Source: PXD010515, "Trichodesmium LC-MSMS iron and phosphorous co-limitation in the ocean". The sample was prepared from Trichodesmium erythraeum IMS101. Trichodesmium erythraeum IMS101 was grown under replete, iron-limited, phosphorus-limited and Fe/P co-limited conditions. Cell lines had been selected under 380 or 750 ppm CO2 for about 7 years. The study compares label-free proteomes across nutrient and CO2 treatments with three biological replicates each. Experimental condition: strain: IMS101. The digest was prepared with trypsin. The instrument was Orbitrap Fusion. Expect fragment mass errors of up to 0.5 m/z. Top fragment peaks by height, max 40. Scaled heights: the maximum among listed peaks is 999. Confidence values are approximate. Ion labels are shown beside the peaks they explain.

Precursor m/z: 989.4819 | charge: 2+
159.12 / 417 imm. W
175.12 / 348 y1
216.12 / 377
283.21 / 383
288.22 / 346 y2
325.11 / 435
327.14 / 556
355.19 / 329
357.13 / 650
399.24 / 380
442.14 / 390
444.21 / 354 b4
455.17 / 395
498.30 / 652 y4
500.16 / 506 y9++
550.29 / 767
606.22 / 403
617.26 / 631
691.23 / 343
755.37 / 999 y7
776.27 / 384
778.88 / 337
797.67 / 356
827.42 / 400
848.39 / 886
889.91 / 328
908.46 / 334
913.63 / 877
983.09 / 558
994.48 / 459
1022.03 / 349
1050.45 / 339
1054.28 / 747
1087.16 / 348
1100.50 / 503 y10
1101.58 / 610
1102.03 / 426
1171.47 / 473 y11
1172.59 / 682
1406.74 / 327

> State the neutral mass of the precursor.
It is 1976.949 Da, since (m/z − 1.00728) × 2 gives that value.

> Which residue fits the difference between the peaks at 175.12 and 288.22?
The gap amounts to 113.10; the matching residue is leucine or isoleucine (L/I) at residue mass 113.08.

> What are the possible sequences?
- SLGWSFEATEDEGAPLLR [confident]

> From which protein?
Photosystem antenna protein-like (Tery_2483, Q111Y3), residues 31 to 48.

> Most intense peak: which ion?
What appears at m/z 755.37 is y7, namely the last 7 residues (EGAPLLR), charge 1+.